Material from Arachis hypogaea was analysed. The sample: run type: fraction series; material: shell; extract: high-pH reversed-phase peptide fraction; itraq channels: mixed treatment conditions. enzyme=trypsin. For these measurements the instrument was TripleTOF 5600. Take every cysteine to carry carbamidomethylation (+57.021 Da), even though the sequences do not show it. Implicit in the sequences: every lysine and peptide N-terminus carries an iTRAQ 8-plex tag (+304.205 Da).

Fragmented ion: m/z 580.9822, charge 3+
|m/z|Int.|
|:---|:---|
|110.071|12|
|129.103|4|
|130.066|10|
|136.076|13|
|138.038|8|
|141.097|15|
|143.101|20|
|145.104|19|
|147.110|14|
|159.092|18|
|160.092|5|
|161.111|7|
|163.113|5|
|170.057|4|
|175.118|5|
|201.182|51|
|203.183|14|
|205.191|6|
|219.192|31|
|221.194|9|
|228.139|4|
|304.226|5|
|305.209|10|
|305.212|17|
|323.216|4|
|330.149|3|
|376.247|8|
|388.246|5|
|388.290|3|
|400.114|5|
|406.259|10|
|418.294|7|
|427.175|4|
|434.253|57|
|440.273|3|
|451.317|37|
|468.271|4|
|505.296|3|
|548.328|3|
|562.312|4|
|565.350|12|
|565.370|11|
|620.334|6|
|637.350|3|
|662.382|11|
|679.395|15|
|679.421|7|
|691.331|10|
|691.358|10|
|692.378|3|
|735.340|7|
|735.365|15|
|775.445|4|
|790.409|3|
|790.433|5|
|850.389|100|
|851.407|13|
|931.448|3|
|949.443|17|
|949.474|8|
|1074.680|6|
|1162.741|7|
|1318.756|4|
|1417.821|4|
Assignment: EWDDVLNNK
Match confidence: 99%
Could also be: -
Theoretical neutral mass: 1739.9304 Da
Error: -3.2 ppm
Share of listed intensity explained: 43%
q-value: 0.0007
Order not fixed by the main ion series: none
Annotated peaks:
- 451.32: y1
- 565.37: y2
- 679.40: y3
- 434.25: b1
- 620.33: b2
- 735.37: b3
- 850.39: b4
- 949.44: b5
- 548.33: y2-17
- 662.38: y3-17
- 931.45: b5-18
- 406.26: a1
- 159.09: Imm-W
- 305.21: tag ion